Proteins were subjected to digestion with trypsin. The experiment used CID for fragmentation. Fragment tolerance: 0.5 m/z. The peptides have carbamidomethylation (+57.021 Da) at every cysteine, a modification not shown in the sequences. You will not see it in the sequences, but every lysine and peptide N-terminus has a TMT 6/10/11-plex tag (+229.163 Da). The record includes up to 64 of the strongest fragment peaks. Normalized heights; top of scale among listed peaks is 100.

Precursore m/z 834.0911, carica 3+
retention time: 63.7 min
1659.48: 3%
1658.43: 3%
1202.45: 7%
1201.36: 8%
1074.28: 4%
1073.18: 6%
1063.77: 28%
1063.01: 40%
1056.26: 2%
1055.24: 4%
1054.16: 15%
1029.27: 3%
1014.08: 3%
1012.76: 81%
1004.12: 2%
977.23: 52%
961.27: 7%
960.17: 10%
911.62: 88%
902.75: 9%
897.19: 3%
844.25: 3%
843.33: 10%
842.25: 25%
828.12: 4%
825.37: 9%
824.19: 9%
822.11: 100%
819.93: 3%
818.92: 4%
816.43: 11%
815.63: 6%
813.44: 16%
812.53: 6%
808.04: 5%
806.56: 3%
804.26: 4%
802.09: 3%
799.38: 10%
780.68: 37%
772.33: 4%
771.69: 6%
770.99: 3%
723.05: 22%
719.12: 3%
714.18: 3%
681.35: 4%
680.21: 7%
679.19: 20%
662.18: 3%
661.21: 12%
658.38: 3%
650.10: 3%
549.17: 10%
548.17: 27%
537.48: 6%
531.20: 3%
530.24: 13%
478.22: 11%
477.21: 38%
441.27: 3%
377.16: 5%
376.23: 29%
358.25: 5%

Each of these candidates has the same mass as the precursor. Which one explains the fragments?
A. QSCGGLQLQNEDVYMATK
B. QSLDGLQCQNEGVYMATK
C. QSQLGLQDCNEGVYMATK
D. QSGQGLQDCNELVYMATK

Answer: A
Per candidate, the matched b and y ions number 16 for A, 8 for B, 7 for C and 8 for D.

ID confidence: very strong, 99%
Fragment matches: 911.62 b14++, 1012.76 b16++, 977.23 b15++, 1063.01 b17++, 477.21 y2, 780.68 b12++, 376.23 y1, 548.17 y3, 842.25 y5, 723.05 b11++, 679.19 y4, 1054.16 b17-H2O++, 530.24 y3-H2O, 661.21 y4-H2O, 478.22 y2 isotope, 843.33 y5 isotope, 549.17 y3 isotope, 960.17 b7, 824.19 y5-H2O, 902.75 b14-H2O++ or b14-NH3++, 1201.36 b9, 680.21 y4 isotope, 1202.45 b9 isotope, 961.27 b7 isotope, 377.16 y1 isotope, 828.12 p-H2O+++, 804.26 a6, 658.38 b10++, 650.10 y9++, 719.12 b5, 1658.43 b13